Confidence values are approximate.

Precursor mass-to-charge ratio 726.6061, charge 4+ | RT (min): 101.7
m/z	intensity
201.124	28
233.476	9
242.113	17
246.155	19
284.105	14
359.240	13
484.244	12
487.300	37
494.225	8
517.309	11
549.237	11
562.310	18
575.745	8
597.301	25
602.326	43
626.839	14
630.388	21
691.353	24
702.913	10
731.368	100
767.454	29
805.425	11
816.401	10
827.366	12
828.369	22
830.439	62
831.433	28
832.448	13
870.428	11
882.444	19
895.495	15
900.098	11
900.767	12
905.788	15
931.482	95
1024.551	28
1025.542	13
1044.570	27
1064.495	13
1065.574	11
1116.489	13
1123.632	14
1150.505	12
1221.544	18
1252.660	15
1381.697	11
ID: STAYERLENTEDIEEVEQHIQTIR
Match confidence: probable, 90%
Modified residues: none | Precursor mass error: +0.3 ppm | Cleavages seen: 11 of 23 | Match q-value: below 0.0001 | Precursor neutral mass: 2902.395 Da | Order taken from the database: S1-T2, A3-N9, T10-E11, D12-I13, Q21-R24
Interpreted peaks:
* 517.309 = y4
* 630.388 = y5
* 767.454 = y6
* 895.495 = y7
* 1024.551 = y8
* 1123.632 = y9
* 562.310 = y9 2+
* 1252.660 = y10
* 626.839 = y10 2+
* 1381.697 = y11
* 691.353 = y11 2+
* 805.425 = y13 2+
* 905.788 = y22 3+
* 1064.495 = b9
* 242.113 = b3-H2O
Likely co-fragmented peptide: WNTDNTLGTEITVEDQLAR, 3+, precursor 726.02. Ions: y2 246.155, y3 359.240, y4 487.300, y5 602.326, y6 731.368, y7 830.439, y8 931.482, y9 1044.570

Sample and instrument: The material is from Mus musculus. Digestion was done with trypsin. Instrument: Orbitrap Exploris 480 (fragmentation by HCD).